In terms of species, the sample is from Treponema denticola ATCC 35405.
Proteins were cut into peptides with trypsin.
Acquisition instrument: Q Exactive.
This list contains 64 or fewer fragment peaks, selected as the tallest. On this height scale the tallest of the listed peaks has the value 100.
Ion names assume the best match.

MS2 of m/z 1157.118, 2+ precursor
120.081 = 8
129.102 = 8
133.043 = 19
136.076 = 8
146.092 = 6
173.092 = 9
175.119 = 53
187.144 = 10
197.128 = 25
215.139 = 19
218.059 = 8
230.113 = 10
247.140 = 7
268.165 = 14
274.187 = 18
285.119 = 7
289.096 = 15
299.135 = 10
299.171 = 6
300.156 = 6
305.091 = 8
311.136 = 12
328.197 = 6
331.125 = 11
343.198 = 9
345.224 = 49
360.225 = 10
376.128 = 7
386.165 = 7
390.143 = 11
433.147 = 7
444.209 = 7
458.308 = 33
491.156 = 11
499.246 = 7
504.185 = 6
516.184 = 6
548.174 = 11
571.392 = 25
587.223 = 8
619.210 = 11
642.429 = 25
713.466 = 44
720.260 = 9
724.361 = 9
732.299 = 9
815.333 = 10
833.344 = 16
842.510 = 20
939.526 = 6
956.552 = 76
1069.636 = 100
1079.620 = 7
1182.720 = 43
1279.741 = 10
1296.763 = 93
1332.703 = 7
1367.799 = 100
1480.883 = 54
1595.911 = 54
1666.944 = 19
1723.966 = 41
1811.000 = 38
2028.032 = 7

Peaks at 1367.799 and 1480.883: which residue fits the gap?
The distance between the peaks is 113.084, which fits the residue mass of leucine or isoleucine (L/I), 113.084.

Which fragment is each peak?
175.119 → y1
274.187 → y2
345.224 → y3
458.308 → y4
571.392 → y5
642.429 → y6
713.466 → y7
842.510 → y8
956.552 → y9
1069.636 → y10
1182.720 → y11
1296.763 → y12
1367.799 → y13
1480.883 → y14
1595.911 → y15
1666.944 → y16
1723.966 → y17
1811.000 → y18
215.139 → b2
343.198 → b4
833.344 → b9
328.197 → y3-NH3
939.526 → y9-NH3
1279.741 → y12-NH3
197.128 → b2-H2O
268.165 → b3-H2O
815.333 → b9-H2O
187.144 → a2
173.092 → TA internal
218.059 → GC[+57.0215] internal
230.113 → TAG internal
289.096 → AGC[+57.0215] internal
299.171 → LAN internal
300.156 → ADL internal
305.091 → GC[+57.0215]S internal
331.125 → SGAD internal
376.128 → AGC[+57.0215]S internal
386.165 → NEAA internal
390.143 → TAGC[+57.0215] internal
133.043 → imm. C(cam)

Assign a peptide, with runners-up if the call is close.
ITAGC[+57.0215]SGADLANIINEAALLAVR (99%)

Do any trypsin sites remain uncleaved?
Missed cleavages: none.